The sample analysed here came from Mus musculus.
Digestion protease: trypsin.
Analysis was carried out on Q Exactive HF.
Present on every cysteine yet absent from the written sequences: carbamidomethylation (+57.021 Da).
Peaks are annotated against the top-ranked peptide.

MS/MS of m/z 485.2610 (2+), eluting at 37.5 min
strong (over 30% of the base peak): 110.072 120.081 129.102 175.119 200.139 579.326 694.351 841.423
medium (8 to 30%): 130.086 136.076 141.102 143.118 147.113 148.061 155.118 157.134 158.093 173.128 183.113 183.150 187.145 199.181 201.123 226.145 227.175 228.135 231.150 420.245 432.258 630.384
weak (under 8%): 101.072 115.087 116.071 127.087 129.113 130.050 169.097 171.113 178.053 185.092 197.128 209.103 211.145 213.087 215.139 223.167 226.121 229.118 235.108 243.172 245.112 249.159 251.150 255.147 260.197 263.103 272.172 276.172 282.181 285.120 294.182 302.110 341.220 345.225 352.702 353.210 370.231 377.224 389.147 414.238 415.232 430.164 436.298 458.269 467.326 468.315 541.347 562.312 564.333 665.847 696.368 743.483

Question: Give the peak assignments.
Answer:
175.119	y1
345.225	y3
432.258	y4
579.326	y5
694.351	y6
841.423	y7
276.172	b2
158.093	y1-NH3
415.232	y4-NH3
120.081	imm. F
129.113	imm. R

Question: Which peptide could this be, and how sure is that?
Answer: KFDFSGLR - 0.99

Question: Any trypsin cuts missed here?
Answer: The missed-cleavage count is 1, with no cut after K1.